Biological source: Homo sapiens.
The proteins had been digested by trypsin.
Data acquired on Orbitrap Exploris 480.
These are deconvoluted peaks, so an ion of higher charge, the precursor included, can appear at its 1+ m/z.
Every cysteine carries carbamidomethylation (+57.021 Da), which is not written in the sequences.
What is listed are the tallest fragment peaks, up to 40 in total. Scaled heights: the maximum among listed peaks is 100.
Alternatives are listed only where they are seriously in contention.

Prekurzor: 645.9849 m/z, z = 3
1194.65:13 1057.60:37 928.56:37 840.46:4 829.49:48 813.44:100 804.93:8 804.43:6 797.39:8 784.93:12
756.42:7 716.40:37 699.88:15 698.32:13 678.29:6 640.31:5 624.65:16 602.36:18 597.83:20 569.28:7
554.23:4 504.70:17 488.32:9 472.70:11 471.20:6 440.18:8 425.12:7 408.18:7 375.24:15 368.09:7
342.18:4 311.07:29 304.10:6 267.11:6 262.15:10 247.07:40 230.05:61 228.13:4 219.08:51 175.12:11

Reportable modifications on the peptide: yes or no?
Yes. Modification list: dioxidation on M1 and oxidation on M2.

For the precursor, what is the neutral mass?
Subtract 1.00728 from the m/z and multiply the result by 3: 1934.933 Da.

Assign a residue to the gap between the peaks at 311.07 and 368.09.
The match is glycine (G): gap 57.02, residue mass 57.02.

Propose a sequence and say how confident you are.
M[Dioxidation]M[Oxidation]GGLGFHEVLNNLISR, 90%

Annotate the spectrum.
175.12 [y1], 262.15 [y2], 375.24 [y3], 488.32 [y4], 602.36 [y5], 716.40 [y6], 829.49 [y7], 928.56 [y8], 1057.60 [y9], 1194.65 [y10], 597.83 [y10++], 699.88 [y12++], 756.42 [y13++], 784.93 [y14++], 813.44 [y15++], 311.07 [b2], 368.09 [b3], 425.12 [b4], 440.18 [b8++], 504.70 [b9++], 554.23 [b10++], 804.43 [y15-H2O++], 804.93 [y15-NH3++], 247.07 [b2-CH4SO], 304.10 [b3-CH4SO], 678.29 [b7-CH4SO], 624.65 [prec-CH4SO+++], 640.31 [prec-NH3+++], 228.13 [int(LN)], 267.11 [int(HE)], 342.18 [int(LNN)], 471.20 [int(GFHE)]

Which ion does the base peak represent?
The ion y15++ gives the peak at m/z 813.44; it corresponds to the last 15 residues (GGLGFHEVLNNLISR), charge 2+.

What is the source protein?
Serine-protein kinase ATM (ATM, Q13315), residues 2531 to 2547.

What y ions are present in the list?
y1, y2, y3, y4, y5, y6, y7, y8, y9, y10, y12, y13, y14 and y15.

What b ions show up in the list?
b2, b3, b4, b8, b9 and b10.